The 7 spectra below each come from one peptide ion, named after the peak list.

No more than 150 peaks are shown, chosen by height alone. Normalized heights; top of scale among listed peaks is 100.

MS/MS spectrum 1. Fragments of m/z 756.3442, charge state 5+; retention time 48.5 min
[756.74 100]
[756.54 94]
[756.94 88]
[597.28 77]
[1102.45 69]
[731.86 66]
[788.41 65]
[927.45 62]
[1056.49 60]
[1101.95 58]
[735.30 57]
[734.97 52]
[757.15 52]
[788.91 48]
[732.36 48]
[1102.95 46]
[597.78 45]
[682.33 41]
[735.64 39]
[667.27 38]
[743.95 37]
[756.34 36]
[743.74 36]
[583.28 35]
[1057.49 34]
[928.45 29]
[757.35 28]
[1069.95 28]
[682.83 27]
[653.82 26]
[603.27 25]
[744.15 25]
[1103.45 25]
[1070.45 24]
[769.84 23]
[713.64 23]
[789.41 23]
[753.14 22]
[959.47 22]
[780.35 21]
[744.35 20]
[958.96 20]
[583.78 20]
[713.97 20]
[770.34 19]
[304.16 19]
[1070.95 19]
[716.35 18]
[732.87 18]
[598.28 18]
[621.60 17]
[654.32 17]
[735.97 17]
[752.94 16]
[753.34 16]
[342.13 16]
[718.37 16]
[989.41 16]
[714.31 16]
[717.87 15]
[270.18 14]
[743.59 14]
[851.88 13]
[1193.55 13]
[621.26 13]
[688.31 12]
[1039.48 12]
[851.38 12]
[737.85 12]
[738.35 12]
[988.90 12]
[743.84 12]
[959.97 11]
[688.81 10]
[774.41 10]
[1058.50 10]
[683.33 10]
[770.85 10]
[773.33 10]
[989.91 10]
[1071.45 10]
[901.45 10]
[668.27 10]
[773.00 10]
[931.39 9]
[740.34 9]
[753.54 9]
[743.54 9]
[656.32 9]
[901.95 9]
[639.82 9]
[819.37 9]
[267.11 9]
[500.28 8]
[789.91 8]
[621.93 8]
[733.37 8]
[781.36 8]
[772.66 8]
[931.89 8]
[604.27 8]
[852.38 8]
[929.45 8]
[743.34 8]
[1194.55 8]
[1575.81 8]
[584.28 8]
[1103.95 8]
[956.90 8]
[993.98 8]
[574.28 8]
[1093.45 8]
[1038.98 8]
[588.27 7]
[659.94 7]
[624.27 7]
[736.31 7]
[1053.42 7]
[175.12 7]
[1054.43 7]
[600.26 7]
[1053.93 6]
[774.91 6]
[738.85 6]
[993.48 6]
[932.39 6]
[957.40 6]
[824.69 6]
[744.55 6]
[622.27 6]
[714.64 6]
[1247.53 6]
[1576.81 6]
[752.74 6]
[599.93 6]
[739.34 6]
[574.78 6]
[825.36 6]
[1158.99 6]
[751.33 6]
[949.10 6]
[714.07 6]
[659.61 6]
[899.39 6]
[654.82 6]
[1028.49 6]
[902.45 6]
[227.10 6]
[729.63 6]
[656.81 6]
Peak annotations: 175.12 y1+ | 304.16 y2+ | 667.27 y5+ | 780.35 y6+ | 1247.53 y10+ | 624.27 y10++ | 688.31 y11++ | 769.84 y12++ | 851.38 y13++ | 931.39 y14++ | 621.26 y14+++ | 988.90 y15++ | 659.61 y15+++ | 1053.42 y16++ | 1101.95 y17++ | 734.97 y17+++ | 772.66 y18+++ | 824.69 y20+++ | 927.45 b8+ | 1056.49 b9+ | 1193.55 b10+ | 597.28 b10++ | 653.82 b11++ | 682.33 b12++ | 731.86 b13++ | 1575.81 b14+ | 788.41 b14++ | 901.45 b16++ | 958.96 b17++ | 1038.98 b18++ | 603.27 y5-CH4SO+ | 716.35 y6-CH4SO+ | 899.39 y7-H2O+ | 737.85 y12-CH4SO++ | 819.37 y13-CH4SO++ | 956.90 y15-CH4SO++ | 1069.95 y17-CH4SO++ | 1093.45 y17-NH3++ | 588.27 b10-H2O++ | 1028.49 a9+ | 743.54 precursor-CH4SO^5 | 752.74 precursor-H2O^5 | 752.94 precursor-NH3^5 | 756.34 precursor^5 | 227.10 int. PE | 267.11 int. EH | 270.18 int. IGV | 342.13 int. PED | 597.78 b10++ isotope | 598.28 b10++ 2nd isotope | 604.27 y5-CH4SO+ isotope | 621.60 y14+++ isotope | 621.93 y14+++ 2nd isotope | 622.27 y14+++ 3rd isotope | 654.32 b11++ isotope | 654.82 b11++ 2nd isotope | 659.94 y15+++ isotope | 668.27 y5+ isotope | 682.83 b12++ isotope | 683.33 b12++ 2nd isotope | 688.81 y11++ isotope | 732.36 b13++ isotope | 732.87 b13++ 2nd isotope | 733.37 b13++ 3rd isotope | 735.30 y17+++ isotope | 735.64 y17+++ 2nd isotope | 735.97 y17+++ 3rd isotope | 738.35 y12-CH4SO++ isotope | 738.85 y12-CH4SO++ 2nd isotope | 743.74 precursor-CH4SO^5 isotope | 743.95 precursor-CH4SO^5 2nd isotope | 744.15 precursor-CH4SO^5 3rd isotope | 753.14 precursor-NH3^5 isotope | 753.34 precursor-NH3^5 2nd isotope | 753.54 precursor-NH3^5 3rd isotope | 756.54 precursor^5 isotope | 756.74 precursor^5 2nd isotope | 756.94 precursor^5 3rd isotope | 770.34 y12++ isotope | 770.85 y12++ 2nd isotope | 773.00 y18+++ isotope | 773.33 y18+++ 2nd isotope | 781.36 y6+ isotope | 788.91 b14++ isotope | 789.41 b14++ 2nd isotope | 789.91 b14++ 3rd isotope | 851.88 y13++ isotope | 852.38 y13++ 2nd isotope | 901.95 b16++ isotope | 902.45 b16++ 2nd isotope | 928.45 b8+ isotope | 929.45 b8+ 2nd isotope | 931.89 y14++ isotope | 932.39 y14++ 2nd isotope | 957.40 y15-CH4SO++ isotope | 959.47 b17++ isotope | 959.97 b17++ 2nd isotope | 989.41 y15++ isotope | 989.91 y15++ 2nd isotope | 1039.48 b18++ isotope | 1053.93 y16++ isotope | 1054.43 y16++ 2nd isotope | 1057.49 b9+ isotope | 1058.50 b9+ 2nd isotope | 1070.45 y17-CH4SO++ isotope | 1070.95 y17-CH4SO++ 2nd isotope | 1102.45 y17++ isotope | 1102.95 y17++ 2nd isotope | 1103.45 y17++ 3rd isotope | 1194.55 b10+ isotope | 1576.81 b14+ isotope
Ranking:
#1 ELREQVGDEHIGVIPEDC(+57.02)YYKDQSHLSM(+15.99)EER, confident
Molecular formula: C159H245N45O58S2

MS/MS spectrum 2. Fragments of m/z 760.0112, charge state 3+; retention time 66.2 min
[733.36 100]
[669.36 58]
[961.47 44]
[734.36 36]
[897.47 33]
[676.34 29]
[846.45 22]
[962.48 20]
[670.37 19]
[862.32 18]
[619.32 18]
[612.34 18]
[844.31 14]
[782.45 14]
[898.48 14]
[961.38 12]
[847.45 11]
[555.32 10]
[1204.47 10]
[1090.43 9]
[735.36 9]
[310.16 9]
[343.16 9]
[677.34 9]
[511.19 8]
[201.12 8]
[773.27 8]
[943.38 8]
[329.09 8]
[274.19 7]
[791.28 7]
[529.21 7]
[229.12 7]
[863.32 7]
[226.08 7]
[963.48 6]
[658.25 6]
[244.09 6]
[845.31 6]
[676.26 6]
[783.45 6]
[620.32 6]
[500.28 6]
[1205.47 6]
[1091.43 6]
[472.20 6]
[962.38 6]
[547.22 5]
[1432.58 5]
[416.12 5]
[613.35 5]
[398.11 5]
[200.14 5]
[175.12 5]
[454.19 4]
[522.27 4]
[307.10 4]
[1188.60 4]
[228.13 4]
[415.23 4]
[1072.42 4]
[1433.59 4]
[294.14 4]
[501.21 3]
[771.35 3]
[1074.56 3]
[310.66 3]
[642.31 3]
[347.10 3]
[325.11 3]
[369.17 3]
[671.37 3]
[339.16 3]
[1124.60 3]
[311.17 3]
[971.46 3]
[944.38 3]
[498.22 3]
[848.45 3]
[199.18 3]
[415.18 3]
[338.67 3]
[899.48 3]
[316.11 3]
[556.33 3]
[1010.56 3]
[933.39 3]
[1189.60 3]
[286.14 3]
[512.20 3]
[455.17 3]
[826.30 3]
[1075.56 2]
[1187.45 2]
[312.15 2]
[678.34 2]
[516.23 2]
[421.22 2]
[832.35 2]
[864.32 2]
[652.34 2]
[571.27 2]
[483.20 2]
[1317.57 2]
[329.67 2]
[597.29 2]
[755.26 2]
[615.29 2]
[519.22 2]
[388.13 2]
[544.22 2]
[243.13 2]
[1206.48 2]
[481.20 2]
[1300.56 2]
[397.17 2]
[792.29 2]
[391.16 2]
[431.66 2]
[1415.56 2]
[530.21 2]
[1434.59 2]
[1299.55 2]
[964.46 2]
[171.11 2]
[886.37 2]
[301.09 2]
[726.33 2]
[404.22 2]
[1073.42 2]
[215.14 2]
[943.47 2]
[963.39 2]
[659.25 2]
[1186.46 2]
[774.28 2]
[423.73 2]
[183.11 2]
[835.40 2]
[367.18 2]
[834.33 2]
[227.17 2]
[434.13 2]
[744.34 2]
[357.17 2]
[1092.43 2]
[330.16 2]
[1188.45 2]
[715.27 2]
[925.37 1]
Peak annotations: 175.12 y1+ | 274.19 y2+ | 421.22 y3+ | 522.27 y4+ | 619.32 y5+ | 310.16 y5++ | 676.34 y6+ | 338.67 y6++ | 733.36 y7+ | 367.18 y7++ | 846.45 y8+ | 423.73 y8++ | 961.47 y9+ | 1074.56 y10+ | 1188.60 y11+ | 347.10 b3+ | 434.13 b4+ | 547.22 b5+ | 676.26 b6+ | 791.28 b7+ | 862.32 b8+ | 961.38 b9+ | 1090.43 b10+ | 1204.47 b11+ | 1317.57 b12+ | 1432.58 b13+ | 555.32 y5-CH4SO+ | 612.34 y6-CH4SO+ | 329.67 y6-H2O++ | 330.16 y6-NH3++ | 669.36 y7-CH4SO+ | 782.45 y8-CH4SO+ | 897.47 y9-CH4SO+ | 943.47 y9-H2O+ | 1010.56 y10-CH4SO+ | 1124.60 y11-CH4SO+ | 329.09 b3-H2O+ | 416.12 b4-H2O+ | 529.21 b5-H2O+ | 658.25 b6-H2O+ | 773.27 b7-H2O+ | 844.31 b8-H2O+ | 943.38 b9-H2O+ | 1072.42 b10-H2O+ | 1186.46 b11-H2O+ | 1187.45 b11-NH3+ | 1299.55 b12-H2O+ | 1415.56 b13-NH3+ | 519.22 a5+ | 933.39 a9+ | 171.11 int. AV | 183.11 int. SL-H2O | 200.14 int. NI-CO | 201.12 int. SL | 215.14 int. LE-CO | 226.08 int. EN-H2O | 228.13 int. NI | 229.12 int. VE | 243.13 int. LE | 244.09 int. EN | 286.14 int. DAV | 316.11 int. EDA | 339.16 int. ENI-H2O | 343.16 int. VEN | 357.17 int. ENI | 415.18 int. EDAV | 472.20 int. ENID | 310.66 y5++ isotope | 530.21 b5-H2O+ isotope | 556.33 y5-CH4SO+ isotope | 613.35 y6-CH4SO+ isotope | 620.32 y5+ isotope | 659.25 b6-H2O+ isotope | 670.37 y7-CH4SO+ isotope | 671.37 y7-CH4SO+ 2nd isotope | 677.34 y6+ isotope | 678.34 y6+ 2nd isotope | 734.36 y7+ isotope | 735.36 y7+ 2nd isotope | 774.28 b7-H2O+ isotope | 783.45 y8-CH4SO+ isotope | 792.29 b7+ isotope | 845.31 b8-H2O+ isotope | 847.45 y8+ isotope | 848.45 y8+ 2nd isotope | 863.32 b8+ isotope | 864.32 b8+ 2nd isotope | 898.48 y9-CH4SO+ isotope | 899.48 y9-CH4SO+ 2nd isotope | 944.38 b9-H2O+ isotope | 962.38 b9+ isotope | 962.48 y9+ isotope | 963.39 b9+ 2nd isotope | 963.48 y9+ 2nd isotope | 1073.42 b10-H2O+ isotope | 1075.56 y10+ isotope | 1091.43 b10+ isotope | 1092.43 b10+ 2nd isotope | 1188.45 b11-NH3+ isotope | 1189.60 y11+ isotope | 1205.47 b11+ isotope | 1206.48 b11+ 2nd isotope | 1300.56 b12-H2O+ isotope | 1433.59 b13+ isotope | 1434.59 b13+ 2nd isotope
Ranking:
#1 EGC(+57.02)SLEDAVENIDIGGPTM(+15.99)VR, confident
Molecular formula: C92H152N26O37S2

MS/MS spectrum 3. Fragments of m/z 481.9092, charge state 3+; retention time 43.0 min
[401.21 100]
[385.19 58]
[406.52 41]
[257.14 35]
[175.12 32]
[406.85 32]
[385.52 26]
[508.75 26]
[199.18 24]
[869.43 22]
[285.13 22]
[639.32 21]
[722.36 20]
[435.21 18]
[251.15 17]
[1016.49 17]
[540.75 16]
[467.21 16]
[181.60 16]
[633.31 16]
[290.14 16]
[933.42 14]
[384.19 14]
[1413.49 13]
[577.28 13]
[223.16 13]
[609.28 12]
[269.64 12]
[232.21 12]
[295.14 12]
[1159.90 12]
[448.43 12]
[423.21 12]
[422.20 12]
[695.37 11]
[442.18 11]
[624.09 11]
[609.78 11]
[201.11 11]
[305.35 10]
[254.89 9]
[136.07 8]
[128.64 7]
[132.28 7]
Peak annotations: 175.12 y1+ | 401.21 y3+ | 201.11 y3++ | 269.64 y4++ | 639.32 y5+ | 933.42 y7+ | 467.21 y7++ | 540.75 y8++ | 609.28 y9++ | 406.52 y9+++ | 384.19 y3-NH3+ | 869.43 y7-CH4SO+ | 435.21 y7-CH4SO++ | 1016.49 y8-CH4SO+ | 508.75 y8-CH4SO++ | 577.28 y9-CH4SO++ | 199.18 a2+ | 722.36 precursor++ | 442.18 int. FFM(+15.99) | 406.85 y9+++ isotope | 609.78 y9++ isotope
Ranking:
#1 LLHFFM(+15.99)THPER, confident
Molecular formula: C67H98N18O16S

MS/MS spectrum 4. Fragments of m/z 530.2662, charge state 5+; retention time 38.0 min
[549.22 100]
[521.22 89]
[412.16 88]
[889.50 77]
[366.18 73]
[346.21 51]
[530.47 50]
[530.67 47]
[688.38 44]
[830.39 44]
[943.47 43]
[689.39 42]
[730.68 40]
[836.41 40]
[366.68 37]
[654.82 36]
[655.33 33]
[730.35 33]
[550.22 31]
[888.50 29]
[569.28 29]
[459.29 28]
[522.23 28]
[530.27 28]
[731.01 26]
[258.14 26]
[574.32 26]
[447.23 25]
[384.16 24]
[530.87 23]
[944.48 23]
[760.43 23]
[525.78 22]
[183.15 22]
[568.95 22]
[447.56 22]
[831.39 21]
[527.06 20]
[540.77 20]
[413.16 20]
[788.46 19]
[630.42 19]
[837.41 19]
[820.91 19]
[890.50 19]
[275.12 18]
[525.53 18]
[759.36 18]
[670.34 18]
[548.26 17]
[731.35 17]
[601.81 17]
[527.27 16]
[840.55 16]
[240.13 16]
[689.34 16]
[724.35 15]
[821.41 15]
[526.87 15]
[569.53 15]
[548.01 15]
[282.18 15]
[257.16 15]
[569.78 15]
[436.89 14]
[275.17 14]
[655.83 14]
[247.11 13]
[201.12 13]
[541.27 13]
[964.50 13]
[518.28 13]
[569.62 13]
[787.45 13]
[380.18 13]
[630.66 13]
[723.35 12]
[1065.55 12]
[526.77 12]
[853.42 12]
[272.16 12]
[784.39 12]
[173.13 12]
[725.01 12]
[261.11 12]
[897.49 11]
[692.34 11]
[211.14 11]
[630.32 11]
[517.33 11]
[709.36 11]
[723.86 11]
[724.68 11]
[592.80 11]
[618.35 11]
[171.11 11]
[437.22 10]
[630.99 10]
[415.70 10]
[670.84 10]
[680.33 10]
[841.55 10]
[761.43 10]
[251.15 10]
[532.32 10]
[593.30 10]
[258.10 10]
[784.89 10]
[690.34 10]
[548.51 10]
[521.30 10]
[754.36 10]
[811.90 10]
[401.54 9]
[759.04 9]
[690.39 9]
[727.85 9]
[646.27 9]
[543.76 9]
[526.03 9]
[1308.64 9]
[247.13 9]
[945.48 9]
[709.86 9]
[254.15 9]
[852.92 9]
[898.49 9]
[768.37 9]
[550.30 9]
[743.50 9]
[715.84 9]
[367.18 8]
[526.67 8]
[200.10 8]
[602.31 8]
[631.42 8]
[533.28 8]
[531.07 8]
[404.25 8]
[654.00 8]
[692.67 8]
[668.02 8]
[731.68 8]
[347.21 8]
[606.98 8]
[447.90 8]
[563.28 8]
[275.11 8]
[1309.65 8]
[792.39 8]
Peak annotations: 275.17 y2+ | 346.21 y3+ | 459.29 y4+ | 574.32 y5+ | 689.34 y6+ | 836.41 y7+ | 964.50 y8+ | 1065.55 y9+ | 533.28 y9++ | 601.81 y10++ | 401.54 y10+++ | 670.34 y11++ | 447.23 y11+++ | 727.85 y12++ | 784.39 y13++ | 852.92 y14++ | 568.95 y14+++ | 630.32 y16+++ | 668.02 y17+++ | 412.16 b3+ | 549.22 b4+ | 275.11 b4++ | 646.27 b5+ | 759.36 b6+ | 380.18 b6++ | 830.39 b7+ | 415.70 b7++ | 943.47 b8+ | 540.77 b9++ | 1308.64 b11+ | 654.82 b11++ | 436.89 b11+++ | 723.35 b12++ | 730.35 b18+++ | 257.16 y2-H2O+ | 258.14 y2-NH3+ | 592.80 y10-H2O++ | 247.11 a2+ | 384.16 a3+ | 521.22 a4+ | 526.67 precursor-H2O^5 | 526.87 precursor-NH3^5 | 530.27 precursor^5 | 183.15 int. PL-CO | 200.10 int. AQ | 211.14 int. PL | 247.13 int. HH-CO | 251.15 int. IH | 275.12 int. HH | 282.18 int. PLA | 532.32 int. PLAIH | 347.21 y3+ isotope | 413.16 b3+ isotope | 437.22 b11+++ isotope | 447.56 y11+++ isotope | 447.90 y11+++ 2nd isotope | 522.23 a4+ isotope | 527.06 precursor-NH3^5 isotope | 527.27 precursor-NH3^5 2nd isotope | 530.47 precursor^5 isotope | 530.67 precursor^5 2nd isotope | 530.87 precursor^5 3rd isotope | 541.27 b9++ isotope | 550.22 b4+ isotope | 569.28 y14+++ isotope | 569.62 y14+++ 2nd isotope | 593.30 y10-H2O++ isotope | 602.31 y10++ isotope | 630.66 y16+++ isotope | 630.99 y16+++ 2nd isotope | 655.33 b11++ isotope | 655.83 b11++ 2nd isotope | 670.84 y11++ isotope | 690.34 y6+ isotope | 723.86 b12++ isotope | 730.68 b18+++ isotope | 731.01 b18+++ 2nd isotope | 731.35 b18+++ 3rd isotope | 784.89 y13++ isotope | 831.39 b7+ isotope | 837.41 y7+ isotope | 853.42 y14++ isotope | 944.48 b8+ isotope | 945.48 b8+ 2nd isotope | 1309.65 b11+ isotope
Ranking:
#1 (-17.03)-QYHHPLAIHLDHHTKFDDIAQK, confident
Molecular formula: C121H175N35O33

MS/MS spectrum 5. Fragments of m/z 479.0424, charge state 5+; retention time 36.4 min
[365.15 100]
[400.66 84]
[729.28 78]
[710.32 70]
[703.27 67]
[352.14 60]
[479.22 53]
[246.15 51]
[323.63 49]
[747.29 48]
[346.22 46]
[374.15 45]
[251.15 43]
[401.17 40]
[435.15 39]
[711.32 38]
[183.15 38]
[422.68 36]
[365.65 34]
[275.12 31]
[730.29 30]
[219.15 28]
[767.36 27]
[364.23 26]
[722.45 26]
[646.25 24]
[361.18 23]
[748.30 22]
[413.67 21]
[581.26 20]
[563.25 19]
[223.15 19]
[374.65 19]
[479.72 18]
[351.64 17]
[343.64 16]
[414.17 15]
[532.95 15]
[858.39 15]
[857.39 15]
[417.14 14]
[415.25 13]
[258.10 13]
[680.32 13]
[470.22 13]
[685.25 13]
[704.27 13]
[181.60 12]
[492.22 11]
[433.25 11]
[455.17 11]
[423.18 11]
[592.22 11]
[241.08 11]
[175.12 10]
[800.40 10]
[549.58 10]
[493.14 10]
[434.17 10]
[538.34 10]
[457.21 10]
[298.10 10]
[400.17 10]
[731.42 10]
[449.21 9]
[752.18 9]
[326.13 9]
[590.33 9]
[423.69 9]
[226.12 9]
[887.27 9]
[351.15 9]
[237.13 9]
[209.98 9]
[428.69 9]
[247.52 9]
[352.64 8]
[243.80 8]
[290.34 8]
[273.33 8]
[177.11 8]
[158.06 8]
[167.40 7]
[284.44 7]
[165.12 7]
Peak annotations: 175.12 y1+ | 246.15 y2+ | 361.18 y3+ | 581.26 y5+ | 767.36 y7+ | 449.21 y12+++ | 251.15 b2+ | 364.23 b3+ | 563.25 y5-H2O+ | 346.22 b3-H2O+ | 433.25 b8-H2O++ | 223.15 a2+
Ranking:
#1 HLLPSVVHYQQQGHSVGYDAR, fairly confident
Molecular formula: C106H159N33O31

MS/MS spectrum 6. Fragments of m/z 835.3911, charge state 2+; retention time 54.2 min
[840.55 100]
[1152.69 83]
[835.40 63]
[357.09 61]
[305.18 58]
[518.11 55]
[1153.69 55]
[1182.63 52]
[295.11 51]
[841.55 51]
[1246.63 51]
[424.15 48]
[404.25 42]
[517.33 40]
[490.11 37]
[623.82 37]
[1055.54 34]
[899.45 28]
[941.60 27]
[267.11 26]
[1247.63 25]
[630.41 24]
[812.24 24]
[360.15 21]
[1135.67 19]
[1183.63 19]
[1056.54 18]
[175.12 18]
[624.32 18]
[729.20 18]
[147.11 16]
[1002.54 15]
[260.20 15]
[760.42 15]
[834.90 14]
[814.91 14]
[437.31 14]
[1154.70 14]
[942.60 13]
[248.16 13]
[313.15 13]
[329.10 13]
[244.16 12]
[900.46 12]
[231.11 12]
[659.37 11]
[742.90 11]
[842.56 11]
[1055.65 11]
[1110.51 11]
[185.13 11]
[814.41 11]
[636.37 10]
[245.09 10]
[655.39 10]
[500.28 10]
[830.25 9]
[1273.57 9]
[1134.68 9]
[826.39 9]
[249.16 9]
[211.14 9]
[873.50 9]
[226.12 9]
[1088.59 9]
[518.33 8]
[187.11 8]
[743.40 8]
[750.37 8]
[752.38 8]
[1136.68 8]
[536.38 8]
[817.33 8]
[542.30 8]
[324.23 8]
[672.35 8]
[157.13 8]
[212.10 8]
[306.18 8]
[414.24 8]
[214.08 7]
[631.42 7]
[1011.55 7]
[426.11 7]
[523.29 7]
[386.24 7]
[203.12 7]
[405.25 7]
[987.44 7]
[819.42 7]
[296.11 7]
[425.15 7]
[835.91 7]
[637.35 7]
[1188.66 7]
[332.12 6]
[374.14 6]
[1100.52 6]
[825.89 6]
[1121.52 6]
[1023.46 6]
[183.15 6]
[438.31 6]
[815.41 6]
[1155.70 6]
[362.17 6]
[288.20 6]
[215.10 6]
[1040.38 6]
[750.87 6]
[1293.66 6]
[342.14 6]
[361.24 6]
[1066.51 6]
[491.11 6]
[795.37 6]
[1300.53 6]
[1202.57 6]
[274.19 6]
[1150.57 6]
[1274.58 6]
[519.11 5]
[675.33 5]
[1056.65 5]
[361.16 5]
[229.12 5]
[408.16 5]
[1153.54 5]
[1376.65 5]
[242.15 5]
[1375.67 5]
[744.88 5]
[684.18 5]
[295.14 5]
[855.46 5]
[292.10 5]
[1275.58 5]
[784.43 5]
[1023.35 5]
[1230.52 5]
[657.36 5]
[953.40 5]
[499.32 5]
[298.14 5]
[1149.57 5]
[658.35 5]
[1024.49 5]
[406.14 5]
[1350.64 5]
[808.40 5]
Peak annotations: 147.11 y1+ | 260.20 y2+ | 659.37 y6+ | 760.42 y7+ | 873.50 y8+ | 1002.54 y9+ | 1149.57 y10+ | 1246.63 y11+ | 623.82 y11++ | 1375.67 y12+ | 295.11 b2+ | 424.15 b3+ | 1182.63 y11-CH4SO+ | 231.11 b2-CH4SO+ | 360.15 b3-CH4SO+ | 406.14 b3-H2O+ | 267.11 a2+ | 826.39 precursor-H2O++ | 296.11 b2+ isotope | 361.16 b3-CH4SO+ isotope | 425.15 b3+ isotope | 624.32 y11++ isotope | 1150.57 y10+ isotope | 1183.63 y11-CH4SO+ isotope | 1247.63 y11+ isotope
Ranking:
#1 M(+15.99)FEPM(+15.99)ELTNDAVIK, confident
Molecular formula: C72H116N16O25S2

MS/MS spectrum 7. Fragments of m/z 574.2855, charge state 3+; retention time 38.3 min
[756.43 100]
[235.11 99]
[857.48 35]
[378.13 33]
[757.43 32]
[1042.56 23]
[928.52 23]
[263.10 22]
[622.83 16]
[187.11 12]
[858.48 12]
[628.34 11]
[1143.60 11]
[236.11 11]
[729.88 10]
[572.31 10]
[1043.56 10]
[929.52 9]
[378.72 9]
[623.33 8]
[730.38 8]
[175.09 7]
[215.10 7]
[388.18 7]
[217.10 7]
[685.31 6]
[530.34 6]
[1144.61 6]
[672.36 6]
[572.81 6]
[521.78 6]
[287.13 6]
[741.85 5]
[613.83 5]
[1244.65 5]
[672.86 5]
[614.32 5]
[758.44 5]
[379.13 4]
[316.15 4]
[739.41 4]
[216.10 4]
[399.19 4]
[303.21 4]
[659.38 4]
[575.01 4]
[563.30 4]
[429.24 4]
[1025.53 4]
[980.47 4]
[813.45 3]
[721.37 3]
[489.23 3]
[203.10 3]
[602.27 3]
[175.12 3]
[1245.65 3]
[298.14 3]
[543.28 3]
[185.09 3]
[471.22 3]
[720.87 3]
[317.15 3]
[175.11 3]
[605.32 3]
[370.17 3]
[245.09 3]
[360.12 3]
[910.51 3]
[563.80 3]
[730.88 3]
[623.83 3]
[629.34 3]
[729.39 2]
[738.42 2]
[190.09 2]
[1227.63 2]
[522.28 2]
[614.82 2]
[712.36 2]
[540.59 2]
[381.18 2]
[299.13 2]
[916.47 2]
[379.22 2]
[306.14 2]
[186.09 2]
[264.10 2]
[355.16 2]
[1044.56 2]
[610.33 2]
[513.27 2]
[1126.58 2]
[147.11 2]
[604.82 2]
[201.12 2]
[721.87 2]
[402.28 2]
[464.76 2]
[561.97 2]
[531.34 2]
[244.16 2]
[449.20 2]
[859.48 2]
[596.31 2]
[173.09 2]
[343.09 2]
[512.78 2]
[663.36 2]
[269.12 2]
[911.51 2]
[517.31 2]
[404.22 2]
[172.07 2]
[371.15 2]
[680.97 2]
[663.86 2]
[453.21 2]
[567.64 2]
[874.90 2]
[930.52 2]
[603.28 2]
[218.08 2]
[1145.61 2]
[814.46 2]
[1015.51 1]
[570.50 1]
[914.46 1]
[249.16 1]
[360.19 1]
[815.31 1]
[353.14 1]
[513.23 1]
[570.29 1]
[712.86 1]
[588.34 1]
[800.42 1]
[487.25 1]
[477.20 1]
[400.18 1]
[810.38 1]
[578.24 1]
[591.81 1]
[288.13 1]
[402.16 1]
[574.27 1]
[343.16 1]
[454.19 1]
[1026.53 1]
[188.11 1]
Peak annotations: 147.11 y1+ | 303.21 y2+ | 402.28 y3+ | 530.34 y4+ | 659.38 y5+ | 756.43 y6+ | 378.72 y6++ | 857.48 y7+ | 429.24 y7++ | 928.52 y8+ | 464.76 y8++ | 1042.56 y9+ | 521.78 y9++ | 1143.60 y10+ | 572.31 y10++ | 1244.65 y11+ | 622.83 y11++ | 672.36 y12++ | 729.88 y13++ | 263.10 b2+ | 378.13 b3+ | 477.20 b4+ | 578.24 b5+ | 738.42 y6-H2O+ | 739.41 y6-NH3+ | 910.51 y8-H2O+ | 1025.53 y9-NH3+ | 512.78 y9-H2O++ | 513.27 y9-NH3++ | 1126.58 y10-NH3+ | 563.30 y10-H2O++ | 1227.63 y11-NH3+ | 613.83 y11-H2O++ | 663.36 y12-H2O++ | 720.87 y13-H2O++ | 721.37 y13-NH3++ | 245.09 b2-H2O+ | 360.12 b3-H2O+ | 235.11 a2+ | 449.20 a4+ | 173.09 int. AT | 175.11 int. TT-CO | 185.09 int. TT-H2O | 186.09 int. NA | 187.11 int. DV-CO | 201.12 int. VT | 203.10 int. TT | 215.10 int. DV | 216.10 int. TN | 269.12 int. TNA-H2O | 287.13 int. TNA | 298.14 int. DVT-H2O | 299.13 int. TTN-H2O | 316.15 int. DVT | 317.15 int. TTN | 355.16 int. PEQ | 388.18 int. TTNA | 399.19 int. ATPE | 610.33 int. PEQVR | 188.11 int. DV-CO isotope | 236.11 a2+ isotope | 264.10 b2+ isotope | 288.13 int. TNA isotope | 379.13 b3+ isotope | 379.22 y6++ isotope | 522.28 y9++ isotope | 531.34 y4+ isotope | 563.80 y10-H2O++ isotope | 572.81 y10++ isotope | 614.32 y11-H2O++ isotope | 614.82 y11-H2O++ 2nd isotope | 623.33 y11++ isotope | 623.83 y11++ 2nd isotope | 663.86 y12-H2O++ isotope | 672.86 y12++ isotope | 721.87 y13-NH3++ isotope | 730.38 y13++ isotope | 730.88 y13++ 2nd isotope | 757.43 y6+ isotope | 758.44 y6+ 2nd isotope | 858.48 y7+ isotope | 859.48 y7+ 2nd isotope | 911.51 y8-H2O+ isotope | 929.52 y8+ isotope | 930.52 y8+ 2nd isotope | 1026.53 y9-NH3+ isotope | 1043.56 y9+ isotope | 1044.56 y9+ 2nd isotope | 1144.61 y10+ isotope | 1145.61 y10+ 2nd isotope | 1245.65 y11+ isotope
Ranking:
#1 DFDVTTNATPEQVRK, confident
Molecular formula: C73H117N21O27

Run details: Protease for the digest: trypsin. Mass spectrometer: Orbitrap Fusion Lumos. Fragmentation method: HCD.